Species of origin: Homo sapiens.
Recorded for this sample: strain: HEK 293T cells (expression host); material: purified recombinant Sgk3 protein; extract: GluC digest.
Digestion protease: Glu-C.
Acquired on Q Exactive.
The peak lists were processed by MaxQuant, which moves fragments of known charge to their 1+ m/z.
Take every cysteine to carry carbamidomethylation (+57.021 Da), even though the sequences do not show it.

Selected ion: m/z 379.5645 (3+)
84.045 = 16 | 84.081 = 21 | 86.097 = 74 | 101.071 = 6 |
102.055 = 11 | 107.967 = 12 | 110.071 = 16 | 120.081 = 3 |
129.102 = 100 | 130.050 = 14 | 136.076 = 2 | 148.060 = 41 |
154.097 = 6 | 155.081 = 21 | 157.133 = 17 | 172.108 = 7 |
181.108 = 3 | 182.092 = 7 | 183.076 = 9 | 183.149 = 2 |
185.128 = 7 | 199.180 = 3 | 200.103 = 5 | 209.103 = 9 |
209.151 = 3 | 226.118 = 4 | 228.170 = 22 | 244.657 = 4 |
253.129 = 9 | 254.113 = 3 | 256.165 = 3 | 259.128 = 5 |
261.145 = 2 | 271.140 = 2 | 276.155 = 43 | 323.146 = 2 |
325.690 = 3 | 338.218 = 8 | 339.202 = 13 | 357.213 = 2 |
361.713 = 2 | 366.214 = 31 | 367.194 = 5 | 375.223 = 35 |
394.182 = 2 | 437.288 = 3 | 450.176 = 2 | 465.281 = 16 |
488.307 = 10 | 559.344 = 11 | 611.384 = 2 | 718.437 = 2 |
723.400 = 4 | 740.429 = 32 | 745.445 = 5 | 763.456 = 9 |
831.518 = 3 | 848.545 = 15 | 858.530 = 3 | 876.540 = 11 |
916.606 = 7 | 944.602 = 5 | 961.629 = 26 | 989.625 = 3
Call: HANAKKILLE
Estimated confidence: confident, 99%
PTMs: none
Monoisotopic mass: 1135.6713 Da
Mass error: +0.3 ppm
Explained intensity: 38%
Backbone bonds with an ion: 7 of 9
Organism: Homo sapiens
Precursor neutral mass: 1135.672 Da
Explained peaks: 86.097 immonium L/I, 148.060 y1, 961.629 a9, 84.081 immonium K-NH3, 110.071 immonium H, 84.045 immonium E-H2O, 848.545 a8, 130.050 y1-H2O, 876.540 b8, 102.055 immonium E, 763.456 b7, 209.103 b2, 253.129 b5-NH3++, 745.445 b7-H2O, 181.108 a2, 989.625 b9, 325.690 b6++, 858.530 b8-H2O, 394.182 b4, 323.146 b3, 261.145 y2